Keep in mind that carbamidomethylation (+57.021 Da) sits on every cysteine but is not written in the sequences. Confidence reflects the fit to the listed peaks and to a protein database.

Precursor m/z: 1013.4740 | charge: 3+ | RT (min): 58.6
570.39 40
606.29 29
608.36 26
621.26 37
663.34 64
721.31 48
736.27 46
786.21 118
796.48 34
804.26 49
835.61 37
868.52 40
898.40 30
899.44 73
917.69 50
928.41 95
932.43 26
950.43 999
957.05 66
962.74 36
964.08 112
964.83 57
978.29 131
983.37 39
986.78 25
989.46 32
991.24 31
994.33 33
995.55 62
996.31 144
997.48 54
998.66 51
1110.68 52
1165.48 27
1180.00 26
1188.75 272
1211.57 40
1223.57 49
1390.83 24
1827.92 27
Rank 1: GLP[Oxidation]GPPGAP[Oxidation]GPQGFQGPPGEPGEP[Oxidation]GGSGPMGPR
Confidence in the match: speculative, 25%
Precursor neutral mass: 3037.400 Da
Peak labels: 606.29 is y13(2+), 663.34 is b8, 796.48 is y17(2+), 928.41 is y10, 1188.75 is y25(2+), 1211.57 is y13, 1390.83 is b15, 1827.92 is b20

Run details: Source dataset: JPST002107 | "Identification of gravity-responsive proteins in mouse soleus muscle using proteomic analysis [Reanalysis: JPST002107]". Source organism: Mus musculus. Sample details: strain: C57BL/6J; material: soleus muscle; treatment: hypergravity. The protease here was trypsin. Acquired on LTQ Orbitrap Elite. MS2 resolution: low (0.5 m/z tolerance).